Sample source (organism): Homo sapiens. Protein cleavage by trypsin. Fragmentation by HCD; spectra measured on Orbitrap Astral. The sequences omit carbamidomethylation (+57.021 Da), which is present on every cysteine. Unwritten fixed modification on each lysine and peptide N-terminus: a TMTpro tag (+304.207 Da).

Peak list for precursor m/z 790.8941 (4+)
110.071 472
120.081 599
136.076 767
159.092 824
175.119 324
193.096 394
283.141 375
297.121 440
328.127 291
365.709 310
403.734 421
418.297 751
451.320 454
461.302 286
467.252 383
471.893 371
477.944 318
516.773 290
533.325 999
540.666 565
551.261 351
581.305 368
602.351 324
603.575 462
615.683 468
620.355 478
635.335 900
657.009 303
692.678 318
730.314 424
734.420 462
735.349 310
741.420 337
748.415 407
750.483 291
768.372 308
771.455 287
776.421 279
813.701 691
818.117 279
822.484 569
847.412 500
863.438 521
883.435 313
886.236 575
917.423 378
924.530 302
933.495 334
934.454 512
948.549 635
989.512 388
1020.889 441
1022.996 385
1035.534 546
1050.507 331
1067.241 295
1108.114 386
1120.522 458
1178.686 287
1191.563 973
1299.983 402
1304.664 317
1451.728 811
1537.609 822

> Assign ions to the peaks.
y1 (175.119), y5 (635.335), y7 (847.412), y7+++ (283.141), y8 (934.454), y9 (1120.522), y10 (1191.563), y11 (1304.664), y12 (1451.728), y17++ (1050.507), b1 (418.297), b2 (533.325), b3 (620.355), b4 (748.415), b6 (933.495), y8-NH3 (917.423), b3-H2O (602.351), immonium H (110.071), immonium F (120.081), immonium Y (136.076), immonium W (159.092)

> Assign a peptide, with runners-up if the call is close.
LDSQNAQGYEWIFIAWSPDHSHVR, 0.99